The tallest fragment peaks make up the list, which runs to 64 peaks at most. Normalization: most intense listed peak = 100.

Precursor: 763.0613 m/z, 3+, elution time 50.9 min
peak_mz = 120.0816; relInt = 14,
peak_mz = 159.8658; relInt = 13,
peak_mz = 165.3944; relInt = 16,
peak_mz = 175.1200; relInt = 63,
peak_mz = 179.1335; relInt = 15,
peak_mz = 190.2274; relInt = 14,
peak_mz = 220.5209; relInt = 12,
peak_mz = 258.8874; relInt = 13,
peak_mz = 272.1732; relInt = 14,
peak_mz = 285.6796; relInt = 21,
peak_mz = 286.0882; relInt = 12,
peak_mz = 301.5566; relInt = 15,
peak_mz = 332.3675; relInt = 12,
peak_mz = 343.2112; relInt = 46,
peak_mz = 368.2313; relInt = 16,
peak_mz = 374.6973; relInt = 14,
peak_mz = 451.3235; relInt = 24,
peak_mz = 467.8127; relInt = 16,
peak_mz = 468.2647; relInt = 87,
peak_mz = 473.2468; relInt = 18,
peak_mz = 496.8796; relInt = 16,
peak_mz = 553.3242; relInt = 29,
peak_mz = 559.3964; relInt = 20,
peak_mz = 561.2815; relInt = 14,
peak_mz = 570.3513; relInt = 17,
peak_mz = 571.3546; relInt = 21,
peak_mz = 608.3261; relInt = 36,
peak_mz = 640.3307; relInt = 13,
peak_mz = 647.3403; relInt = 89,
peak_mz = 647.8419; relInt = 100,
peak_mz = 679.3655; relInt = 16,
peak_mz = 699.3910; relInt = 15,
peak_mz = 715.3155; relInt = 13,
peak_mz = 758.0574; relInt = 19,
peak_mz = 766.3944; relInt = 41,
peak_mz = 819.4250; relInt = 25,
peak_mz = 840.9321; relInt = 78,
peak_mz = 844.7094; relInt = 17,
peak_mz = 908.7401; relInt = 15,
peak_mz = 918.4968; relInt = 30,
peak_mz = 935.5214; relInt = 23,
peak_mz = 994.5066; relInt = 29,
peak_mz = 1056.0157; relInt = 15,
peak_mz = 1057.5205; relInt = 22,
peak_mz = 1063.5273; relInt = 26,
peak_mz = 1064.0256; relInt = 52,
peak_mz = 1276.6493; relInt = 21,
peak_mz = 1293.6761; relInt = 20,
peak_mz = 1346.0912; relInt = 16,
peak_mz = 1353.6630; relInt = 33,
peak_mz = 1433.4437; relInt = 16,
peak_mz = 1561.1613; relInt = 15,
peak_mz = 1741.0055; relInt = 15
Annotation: 175.1200 y1; 285.6796 y5^2; 343.2112 y3; 468.2647 y8^2; 553.3242 y5-NH3; 570.3513 y5; 608.3261 b3; 647.3403 y12^2; 647.8419 y12^2 iso1; 679.3655 b4; 699.3910 y6; 766.3944 b5; 819.4250 y7-NH3; 918.4968 y8-NH3; 935.5214 y8; 994.5066 b7; 1063.5273 b8-H2O; 1276.6493 y12-NH3; 1293.6761 y12
Assignment: (tmtpro)-STDASLDSGVDVHEARPAR (0.99)
Mods: a TMTpro tag on the N-terminus; Share of listed intensity explained: 53%; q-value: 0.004; Protein match: Protein FAM171A2 (Fam171a2, A2A699); Position in protein: 678-696; Species: Mus musculus; Precursor neutral mass: 2286.162 Da; Order not shown by the fragments: S1-D3, L6-D7, S8-D11, V12-H13, A15-R16, P17-A18

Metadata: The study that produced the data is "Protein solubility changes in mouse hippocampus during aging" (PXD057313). Source species: Mus musculus. The sample: run type: fraction series; material: hippocampus; fraction: 20. Proteins were subjected to digestion with trypsin. Spectra from Orbitrap Exploris 480, fragmentation method HCD.